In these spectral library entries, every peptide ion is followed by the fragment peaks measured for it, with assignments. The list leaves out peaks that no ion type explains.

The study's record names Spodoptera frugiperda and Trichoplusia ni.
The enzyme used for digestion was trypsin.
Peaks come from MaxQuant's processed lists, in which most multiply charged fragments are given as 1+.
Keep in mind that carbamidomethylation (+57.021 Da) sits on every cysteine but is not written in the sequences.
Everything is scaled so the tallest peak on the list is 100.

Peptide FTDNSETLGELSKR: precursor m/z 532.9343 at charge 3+
689.393	100.00% <y6>
120.081	76.00% <immonium F>
1348.672	72.28% <y12>
1449.719	48.14% <y13>
903.527	43.60% <y8>
221.129	30.02% <a2>
617.328	28.70% <y11 2+>
175.119	28.47% <y1>
802.481	17.48% <y7>
503.330	16.28% <y4>
560.307	15.30% <y10 2+>
201.123	9.02% <LS internal>
345.199	8.48% <y6 2+>
Confidence: confident, 99%

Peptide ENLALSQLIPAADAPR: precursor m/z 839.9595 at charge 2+
1138.615	100.00% <y11>
697.364	91.16% <y7>
810.446	49.39% <y8>
1251.713	24.37% <y12>
923.527	19.42% <y9>
357.178	18.16% <b3>
343.208	17.64% <y3>
1051.587	16.50% <y10>
244.093	16.41% <b2>
339.168	15.38% <b3-H2O>
1322.752	15.32% <y13>
410.205	14.97% <b4-H2O>
428.212	8.13% <b4>
329.183	7.16% <a3>
1034.546	6.55% <y10-NH3>
Confidence: confident, 99%

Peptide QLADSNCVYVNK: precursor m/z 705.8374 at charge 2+
1169.520	100.00% <y10>
261.154	71.00% <y2>
214.155	66.34% <a2>
523.289	61.83% <y4>
1098.496	46.03% <y9>
983.457	36.60% <y8>
360.224	31.28% <y3>
129.102	29.53% <y1-H2O>
697.332	26.31% <precursor-NH3 2+>
377.182	23.94% <YVN internal>
242.151	20.15% <b2>
1033.441	13.33% <b9-H2O>
147.113	11.87% <y1>
244.130	11.08% <y2-NH3>
870.377	11.06% <b8-H2O>
296.160	10.63% <b3-NH3>
771.307	10.05% <b7-H2O>
136.076	9.48% <immonium Y>
611.286	9.09% <b6-H2O>
782.386	8.79% <y6>
622.357	8.13% <y5>
896.441	7.74% <y7>
Confidence: confident, 99%

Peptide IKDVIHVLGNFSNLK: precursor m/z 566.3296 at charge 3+
892.482	100.00% <y8>
129.102	91.85% <y1-H2O>
728.396	61.87% <y13 2+>
1583.894	59.13% <y14>
779.410	54.30% <y7>
147.113	34.42% <y1>
120.081	20.04% <immonium F>
991.563	18.80% <y9>
353.716	16.80% <b6 2+>
528.632	10.95% <y14 3+>
456.282	10.36% <b4>
Confidence: confident, 99%